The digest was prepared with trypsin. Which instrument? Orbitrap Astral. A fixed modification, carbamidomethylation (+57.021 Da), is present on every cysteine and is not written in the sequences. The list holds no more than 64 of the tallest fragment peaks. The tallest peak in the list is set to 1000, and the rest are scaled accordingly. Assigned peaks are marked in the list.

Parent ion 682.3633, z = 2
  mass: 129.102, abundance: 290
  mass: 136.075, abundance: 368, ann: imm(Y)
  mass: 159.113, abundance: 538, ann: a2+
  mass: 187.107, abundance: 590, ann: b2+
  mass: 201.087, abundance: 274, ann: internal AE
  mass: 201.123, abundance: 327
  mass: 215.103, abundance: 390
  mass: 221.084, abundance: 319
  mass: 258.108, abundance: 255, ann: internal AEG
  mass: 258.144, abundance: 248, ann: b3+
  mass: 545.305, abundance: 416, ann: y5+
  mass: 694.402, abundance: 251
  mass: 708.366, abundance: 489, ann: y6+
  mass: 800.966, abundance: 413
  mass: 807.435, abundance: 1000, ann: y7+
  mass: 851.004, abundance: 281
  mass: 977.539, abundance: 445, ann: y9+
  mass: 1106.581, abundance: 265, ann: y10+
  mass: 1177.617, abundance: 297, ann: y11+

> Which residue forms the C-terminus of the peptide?
It is arginine (R).

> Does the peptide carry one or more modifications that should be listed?
No modifications to list.

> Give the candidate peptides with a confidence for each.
{"SVAEGIVYGALER": "99%"}

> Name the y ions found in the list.
y5, y6, y7, y9, y10 and y11.

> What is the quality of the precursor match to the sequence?
m/z calculated: 682.3644. Resulting error: -1.7 ppm.

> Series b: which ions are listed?
b2 and b3.